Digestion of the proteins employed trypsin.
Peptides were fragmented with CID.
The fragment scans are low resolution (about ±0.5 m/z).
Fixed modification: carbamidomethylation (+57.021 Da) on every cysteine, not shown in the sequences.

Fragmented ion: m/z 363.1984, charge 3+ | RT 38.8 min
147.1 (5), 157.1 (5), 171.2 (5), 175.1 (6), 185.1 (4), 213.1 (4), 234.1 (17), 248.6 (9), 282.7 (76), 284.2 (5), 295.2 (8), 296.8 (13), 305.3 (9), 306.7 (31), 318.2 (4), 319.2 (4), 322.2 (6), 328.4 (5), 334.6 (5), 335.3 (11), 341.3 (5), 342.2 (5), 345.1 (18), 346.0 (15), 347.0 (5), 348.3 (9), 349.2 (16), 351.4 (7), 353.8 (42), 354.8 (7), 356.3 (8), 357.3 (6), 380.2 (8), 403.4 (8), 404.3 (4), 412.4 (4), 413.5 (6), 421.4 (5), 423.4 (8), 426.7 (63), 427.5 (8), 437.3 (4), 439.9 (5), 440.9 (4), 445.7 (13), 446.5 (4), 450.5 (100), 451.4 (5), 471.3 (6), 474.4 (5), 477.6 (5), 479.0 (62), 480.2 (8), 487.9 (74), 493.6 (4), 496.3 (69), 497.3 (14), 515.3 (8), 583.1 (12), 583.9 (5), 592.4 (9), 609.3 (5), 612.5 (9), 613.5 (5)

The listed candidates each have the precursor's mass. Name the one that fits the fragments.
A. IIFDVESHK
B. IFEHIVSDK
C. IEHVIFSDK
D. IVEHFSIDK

Answer: C
The b and y ion matches total 5 for A, 6 for B, 16 for C and 10 for D.

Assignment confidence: high
Annotation: y7^3 at 282.7; y8^2 at 487.9; y4 at 496.3; y3 at 349.2; y4+i at 497.3; y5^2 at 305.3; b5 at 592.4; y4^2 at 248.6; y7^2 at 423.4; b3 at 380.2; y1 at 147.1; y5 at 609.3